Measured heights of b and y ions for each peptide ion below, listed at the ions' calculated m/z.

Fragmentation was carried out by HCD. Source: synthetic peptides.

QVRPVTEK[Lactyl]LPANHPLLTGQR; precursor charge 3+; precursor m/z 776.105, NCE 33
* 175.1190 -> 7 = y1,
* 228.1343 -> 1 = b2,
* 360.1990 -> 3 = y3,
* 384.2354 -> 4 = b3,
* 392.7374 -> 6 = y7 2+,
* 461.2467 -> 3 = y4,
* 461.2669 -> 5 = y8 2+,
* 505.7851 -> 12 = b8 2+,
* 518.2883 -> 3 = y9 2+,
* 553.8069 -> 1 = y10 2+,
* 562.3271 -> 4 = b9 2+,
* 574.3307 -> 8 = y5,
* 580.3566 -> 3 = b5,
* 602.3333 -> 26 = y11 2+,
* 610.8535 -> 2 = b10 2+,
* 646.3721 -> 1 = b11 2+,
* 658.8753 -> 4 = y12 2+,
* 681.4042 -> 2 = b6,
* 687.4148 -> 8 = y6,
* 758.9333 -> 2 = y13 2+,
* 771.9230 -> 6 = b13 2+,
* 784.4676 -> 100 = y7,
* 810.4468 -> 15 = b7,
* 876.9914 -> 1 = b15 2+,
* 921.5265 -> 12 = y8,
* 923.5127 -> 1 = y16 2+,
* 933.5334 -> 1 = b16 2+,
* 972.0391 -> 2 = y17 2+,
* 1010.5629 -> 22 = b8,
* 1012.5680 -> 2 = b18 2+,
* 1035.5695 -> 9 = y9,
* 1076.5973 -> 1 = b19 2+,
* 1106.6066 -> 9 = y10,
* 1123.6470 -> 35 = b9,
* 1203.6593 -> 38 = y11,
* 1291.7368 -> 6 = b11,
* 1316.7433 -> 2 = y12,
* 1405.7798 -> 20 = b12,
* 1542.8387 -> 4 = b13

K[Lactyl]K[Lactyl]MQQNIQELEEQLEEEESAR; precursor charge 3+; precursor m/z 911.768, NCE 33
* 175.1190 -> 49 = y1,
* 201.1234 -> 4 = b2 2+,
* 246.1561 -> 13 = y2,
* 330.6729 -> 7 = b4 2+,
* 333.1881 -> 45 = y3,
* 394.7022 -> 11 = b5 2+,
* 401.2395 -> 49 = b2,
* 451.7237 -> 27 = b6 2+,
* 462.2307 -> 39 = y4,
* 508.2657 -> 24 = b7 2+,
* 532.2800 -> 40 = b3,
* 591.2733 -> 44 = y5,
* 636.8163 -> 27 = b9 2+,
* 660.3385 -> 35 = b4,
* 720.3159 -> 57 = y6,
* 731.3388 -> 2 = y12 2+,
* 788.3971 -> 25 = b5,
* 849.3585 -> 100 = y7,
* 886.4302 -> 7 = b13 2+,
* 902.4400 -> 57 = b6,
* 962.4425 -> 75 = y8,
* 1015.5241 -> 41 = b7,
* 1037.4822 -> 5 = y17 2+,
* 1090.5011 -> 42 = y9,
* 1143.5826 -> 4 = b8,
* 1219.5437 -> 57 = y10,
* 1272.6252 -> 9 = b9,
* 1348.5863 -> 48 = y11,
* 1461.6704 -> 23 = y12,
* 1590.7129 -> 14 = y13,
* 1718.7715 -> 6 = y14

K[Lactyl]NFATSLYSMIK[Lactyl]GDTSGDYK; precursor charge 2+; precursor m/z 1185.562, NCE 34
* 147.1128 -> 19 = y1,
* 310.1761 -> 34 = y2,
* 315.1663 -> 100 = b2,
* 425.2031 -> 6 = y3,
* 462.2347 -> 71 = b3,
* 482.2245 -> 11 = y4,
* 533.2719 -> 9 = b4,
* 569.2566 -> 20 = y5,
* 670.3043 -> 36 = y6,
* 785.3312 -> 16 = y7,
* 842.3527 -> 62 = y8,
* 1042.4688 -> 43 = y9,
* 1155.5529 -> 22 = y10,
* 1286.5933 -> 13 = y11,
* 1373.6254 -> 19 = y12,
* 1536.6886 -> 14 = y13

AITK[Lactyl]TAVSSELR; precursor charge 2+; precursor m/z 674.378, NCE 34
* 175.1190 -> 15 = y1,
* 185.1284 -> 18 = b2,
* 286.1761 -> 6 = b3,
* 288.2030 -> 14 = y2,
* 417.2456 -> 4 = y3,
* 486.2922 -> 2 = b4,
* 504.2776 -> 7 = y4,
* 531.7931 -> 3 = y9 2+,
* 582.3170 -> 4 = y10 2+,
* 591.3097 -> 35 = y5,
* 690.3781 -> 30 = y6,
* 761.4152 -> 48 = y7,
* 862.4629 -> 100 = y8,
* 1062.5790 -> 26 = y9,
* 1163.6266 -> 36 = y10

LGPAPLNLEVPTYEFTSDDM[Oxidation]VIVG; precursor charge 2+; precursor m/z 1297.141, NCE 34
* 268.1656 -> 9 = b3,
* 339.2027 -> 12 = b4,
* 436.2554 -> 7 = b5,
* 549.3395 -> 10 = b6,
* 663.3824 -> 8 = b7,
* 776.4665 -> 13 = b8,
* 905.5091 -> 18 = b9,
* 1004.5775 -> 100 = b10,
* 1202.6780 -> 10 = b12,
* 1365.7413 -> 9 = b13,
* 1494.7838 -> 17 = b14